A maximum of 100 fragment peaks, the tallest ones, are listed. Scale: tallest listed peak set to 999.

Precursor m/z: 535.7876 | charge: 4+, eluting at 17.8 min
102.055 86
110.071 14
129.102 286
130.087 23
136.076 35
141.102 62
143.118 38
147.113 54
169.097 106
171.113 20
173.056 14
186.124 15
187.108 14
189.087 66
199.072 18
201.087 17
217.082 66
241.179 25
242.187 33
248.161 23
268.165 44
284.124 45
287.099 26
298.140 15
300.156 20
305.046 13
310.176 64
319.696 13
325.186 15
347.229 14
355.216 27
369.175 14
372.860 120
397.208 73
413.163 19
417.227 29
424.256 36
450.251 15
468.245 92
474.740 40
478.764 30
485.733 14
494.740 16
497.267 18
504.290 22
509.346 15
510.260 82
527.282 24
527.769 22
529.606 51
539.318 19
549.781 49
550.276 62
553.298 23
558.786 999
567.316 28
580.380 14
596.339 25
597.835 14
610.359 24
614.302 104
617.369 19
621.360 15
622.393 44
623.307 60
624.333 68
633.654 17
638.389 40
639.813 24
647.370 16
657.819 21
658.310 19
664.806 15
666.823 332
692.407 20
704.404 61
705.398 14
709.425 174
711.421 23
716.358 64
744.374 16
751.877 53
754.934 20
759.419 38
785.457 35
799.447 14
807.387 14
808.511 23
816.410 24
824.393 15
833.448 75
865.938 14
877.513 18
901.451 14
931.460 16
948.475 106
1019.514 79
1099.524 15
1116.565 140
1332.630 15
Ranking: {"IKPAVEAVSEPADESLRNSK": "secure, 99%"}
Chemical formula: C91H154N26O33
Precursor error: +1.9 ppm
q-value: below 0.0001
Observed mass: 2139.121 Da
Assigned peaks:
m/z 102.055: immonium E
m/z 129.102: y1-H2O
m/z 130.087: y1-NH3
m/z 141.102: internal PA-CO
m/z 143.118: internal AV-CO
m/z 147.113: y1
m/z 169.097: internal PA
m/z 171.113: internal AV
m/z 187.108: internal VS
m/z 189.087: internal SE-CO
m/z 199.072: internal SE-H2O
m/z 201.087: internal EA
m/z 217.082: internal SE
m/z 242.187: b2
m/z 268.165: internal PAV
m/z 284.124: internal PAD
m/z 298.140: internal EPA
m/z 300.156: internal AVE
m/z 319.696: b6++
m/z 355.216: b7++
m/z 372.860: y10+++
m/z 397.208: internal PAVE
m/z 417.227: y7++
m/z 468.245: internal PAVEA
m/z 474.740: y8++
m/z 504.290: y4
m/z 509.346: b5
m/z 510.260: y9++
m/z 549.781: y10-H2O++
m/z 550.276: y10-NH3++
m/z 558.786: y10++
m/z 567.316: internal PAVEAV
m/z 614.302: y11-H2O++
m/z 617.369: y5
m/z 621.360: b6-NH3
m/z 623.307: y11++
m/z 633.654: y18+++
m/z 638.389: b6
m/z 657.819: y12-H2O++
m/z 658.310: y12-NH3++
m/z 666.823: y12++
m/z 704.404: y6
m/z 709.425: b7
m/z 716.358: y13++
m/z 751.877: y14++
m/z 807.387: y15-H2O++
m/z 833.448: y7
m/z 865.938: y16++
m/z 877.513: b9-H2O
m/z 901.451: y17++
m/z 948.475: y8
m/z 1019.514: y9
m/z 1116.565: y10
m/z 1332.630: y12
Apparently also in the isolation window: DGNYFKVTK [z=2] - b2 173.056, y2 248.161, b3 287.099, y3 347.229, y5 622.393, y6 785.457, b7 824.393

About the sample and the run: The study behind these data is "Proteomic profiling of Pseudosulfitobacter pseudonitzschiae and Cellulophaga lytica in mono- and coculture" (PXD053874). Species listed for the study: Cellulophaga lytica and Pseudosulfitobacter pseudonitzschiae. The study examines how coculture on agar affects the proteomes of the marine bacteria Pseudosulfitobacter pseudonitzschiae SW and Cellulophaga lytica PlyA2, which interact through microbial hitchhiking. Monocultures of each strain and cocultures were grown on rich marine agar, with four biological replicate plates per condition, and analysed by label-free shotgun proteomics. Experimental condition: material: cells from agar colonies; medium: RMAR agar (1.2% agar). The peptides come from proteins digested with trypsin. Acquisition: HCD on Orbitrap Exploris 480.